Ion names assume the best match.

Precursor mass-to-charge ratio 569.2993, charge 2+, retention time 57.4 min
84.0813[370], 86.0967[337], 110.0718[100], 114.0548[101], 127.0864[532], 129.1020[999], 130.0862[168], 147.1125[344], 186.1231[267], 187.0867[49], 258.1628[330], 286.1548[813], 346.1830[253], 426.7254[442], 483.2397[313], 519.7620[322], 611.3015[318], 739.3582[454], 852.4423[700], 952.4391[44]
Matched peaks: imm. L/I = 86.0967, imm. H = 110.0718, a2 = 258.1628, b2 = 286.1548, y4 = 346.1830, y8^2 = 426.7254, y5 = 483.2397, y9^2 = 519.7620, y6 = 611.3015, y7 = 739.3582, y8 = 852.4423
Rank 1: VWLQQHGGGR
Confidence in the match: 0.99
Modifications: none
Elemental formula: C50H76N18O13
Calculated mass: 1136.5839 Da
Precursor mass error: +0.1 ppm
Organism: Pseudomonas putida
Measured neutral mass: 1136.584 Da
Residues whose order the peaks leave open: G7-R10

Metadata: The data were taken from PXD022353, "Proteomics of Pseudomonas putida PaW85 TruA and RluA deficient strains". Source species: Pseudomonas putida KT2440. Conditions of this sample: strain: PaW85 (KT2440 isogenic); material: whole cells; genotype: truA deletion; medium: M9 glucose + casamino acids; time: mid-log phase. Protease used: trypsin. Instrument of acquisition: LTQ Orbitrap XL.